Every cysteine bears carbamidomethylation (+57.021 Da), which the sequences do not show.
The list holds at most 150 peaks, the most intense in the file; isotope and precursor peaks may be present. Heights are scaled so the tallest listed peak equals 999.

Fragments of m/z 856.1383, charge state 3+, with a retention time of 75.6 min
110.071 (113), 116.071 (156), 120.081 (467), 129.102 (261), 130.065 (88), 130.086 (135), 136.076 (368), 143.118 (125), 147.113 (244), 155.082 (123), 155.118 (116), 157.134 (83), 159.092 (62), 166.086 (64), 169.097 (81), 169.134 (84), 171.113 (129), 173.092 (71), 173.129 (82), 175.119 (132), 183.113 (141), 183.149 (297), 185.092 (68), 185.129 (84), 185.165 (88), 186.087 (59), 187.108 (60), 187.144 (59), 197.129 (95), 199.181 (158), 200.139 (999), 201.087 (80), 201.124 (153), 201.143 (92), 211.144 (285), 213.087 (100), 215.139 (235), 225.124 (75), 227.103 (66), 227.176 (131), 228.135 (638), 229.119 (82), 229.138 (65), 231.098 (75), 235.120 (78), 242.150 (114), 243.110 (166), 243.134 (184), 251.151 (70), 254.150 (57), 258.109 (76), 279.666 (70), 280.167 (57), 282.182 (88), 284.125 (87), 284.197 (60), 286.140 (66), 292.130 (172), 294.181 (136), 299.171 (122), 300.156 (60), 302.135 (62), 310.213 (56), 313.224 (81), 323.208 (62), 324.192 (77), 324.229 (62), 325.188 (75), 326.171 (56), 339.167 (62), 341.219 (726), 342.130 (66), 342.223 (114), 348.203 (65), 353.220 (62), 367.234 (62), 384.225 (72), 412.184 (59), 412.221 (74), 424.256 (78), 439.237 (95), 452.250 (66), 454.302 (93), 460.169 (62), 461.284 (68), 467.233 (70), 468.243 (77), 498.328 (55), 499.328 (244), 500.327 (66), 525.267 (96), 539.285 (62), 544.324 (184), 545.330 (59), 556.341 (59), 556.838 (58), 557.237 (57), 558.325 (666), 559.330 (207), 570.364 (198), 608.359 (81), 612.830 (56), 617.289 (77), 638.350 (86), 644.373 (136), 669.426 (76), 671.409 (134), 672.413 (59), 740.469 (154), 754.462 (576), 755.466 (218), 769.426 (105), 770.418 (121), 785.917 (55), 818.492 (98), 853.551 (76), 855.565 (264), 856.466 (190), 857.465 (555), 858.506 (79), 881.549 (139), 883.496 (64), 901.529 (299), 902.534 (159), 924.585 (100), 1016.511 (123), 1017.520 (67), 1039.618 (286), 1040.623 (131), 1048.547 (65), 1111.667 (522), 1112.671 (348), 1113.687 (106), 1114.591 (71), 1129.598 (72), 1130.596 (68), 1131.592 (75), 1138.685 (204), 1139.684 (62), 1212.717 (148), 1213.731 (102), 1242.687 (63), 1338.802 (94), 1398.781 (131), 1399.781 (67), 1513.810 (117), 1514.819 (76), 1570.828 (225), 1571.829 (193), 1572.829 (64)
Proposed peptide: NLLLATEAGLGN[+0.9840]GETPIFPIHIFK (98%)
PTMs: deamidation on N12
Chemical formula: C120H188N28O34
Monoisotopic mass: 2565.3843 Da
Share of listed intensity explained: 42%
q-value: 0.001
Observed mass: 2565.393 Da
Residues whose order the peaks leave open: N1-L2, A5-G9, G13-E14, P16-I17, P19-I20, H21-I22
Peak annotations:
110.07  imm. H
120.08  imm. F
129.10  y1-H2O
130.09  y1-NH3
147.11  y1
200.14  a2
201.14  a2+i
228.14  b2
229.14  b2+i
242.15  internal AGL
258.11  internal EAG
284.13  internal ATE-H2O
286.14  internal LGN[+0.9840]
294.18  y2
299.17  internal AGLG
302.14  internal ATE
313.22  a3
323.21  b3-H2O
324.19  b3-NH3
341.22  b3
342.22  b3+i
348.20  internal PIH
454.30  b4
461.28  internal PIHI
544.32  y4
545.33  y4+i
556.34  y9²⁺
556.84  y9²⁺+i
608.36  internal PIHIF
754.46  y6
755.47  y6+i
785.92  y14²⁺
883.50  b9
901.53  y7
902.53  y7+i
1048.55  y20-NH3²⁺
1111.67  y9
1112.67  y9+i
1212.72  y10
1398.78  y12
1399.78  y12+i
1513.81  y13
1514.82  y13+i
1570.83  y14
1571.83  y14+i
1572.83  y14+2i

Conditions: Digestion enzyme: trypsin. For these measurements the instrument was Orbitrap Exploris 480 and fragmentation was done by HCD.